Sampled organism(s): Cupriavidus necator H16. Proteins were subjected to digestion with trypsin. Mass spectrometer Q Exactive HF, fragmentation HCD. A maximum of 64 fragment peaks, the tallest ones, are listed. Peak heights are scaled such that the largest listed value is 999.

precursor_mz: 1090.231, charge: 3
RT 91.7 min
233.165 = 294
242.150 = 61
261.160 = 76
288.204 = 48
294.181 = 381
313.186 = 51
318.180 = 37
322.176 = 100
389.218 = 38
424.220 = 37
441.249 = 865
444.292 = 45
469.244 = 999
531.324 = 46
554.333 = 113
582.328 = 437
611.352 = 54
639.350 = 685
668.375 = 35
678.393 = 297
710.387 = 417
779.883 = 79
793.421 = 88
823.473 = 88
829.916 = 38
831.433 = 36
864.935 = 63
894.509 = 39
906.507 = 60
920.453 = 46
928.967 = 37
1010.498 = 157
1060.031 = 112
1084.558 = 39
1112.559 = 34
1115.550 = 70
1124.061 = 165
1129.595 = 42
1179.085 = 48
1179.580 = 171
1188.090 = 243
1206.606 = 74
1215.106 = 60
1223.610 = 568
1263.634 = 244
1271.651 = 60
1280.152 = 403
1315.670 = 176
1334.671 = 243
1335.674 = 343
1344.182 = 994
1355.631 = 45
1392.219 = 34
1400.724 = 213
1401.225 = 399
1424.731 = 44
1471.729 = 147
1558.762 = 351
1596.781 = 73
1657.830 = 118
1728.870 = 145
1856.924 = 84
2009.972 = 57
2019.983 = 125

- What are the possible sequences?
  #1 (-17.03)-QPLFLGALAQQVYQAVSHAGDGQLDFSGVIR, 99%

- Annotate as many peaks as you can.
  internal LF-CO (233.165); internal QL (242.150); internal LF (261.160); y2 (288.204); a3 (294.181); internal LAQ (313.186); internal FLG (318.180); b3 (322.176); internal FLGA (389.218); a4 (441.249); y4 (444.292); b4 (469.244); y5 (531.324); a5 (554.333); b5 (582.328); a6 (611.352); b6 (639.350); y6 (678.393); b7 (710.387); y15^2 (779.883); y7 (793.421); b8 (823.473); y17^2 (864.935); b9 (894.509); y8 (906.507); y18-NH3^2 (920.453); y18^2 (928.967); y19^2 (1010.498); y20^2 (1060.031); p-NH3^3 (1084.558); y21-NH3^2 (1115.550); y21^2 (1124.061); y22-H2O^2 (1179.085); y22-NH3^2 (1179.580); y22^2 (1188.090); y11 (1206.606); y23-NH3^2 (1215.106); y23^2 (1223.610); y12 (1263.634); y24^2 (1280.152); y25^2 (1315.670); y13 (1334.671); y26-NH3^2 (1335.674); y26^2 (1344.182); y27-NH3^2 (1392.219); y27^2 (1400.724); y27^2 iso1 (1401.225); y14 (1471.729); y15 (1558.762); y16 (1657.830); y17 (1728.870); y18 (1856.924); y19 (2019.983)

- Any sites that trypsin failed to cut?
  Zero.

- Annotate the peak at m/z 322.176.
  That peak, m/z 322.176, is b3: the first 3 residues (QPL), charge 1+.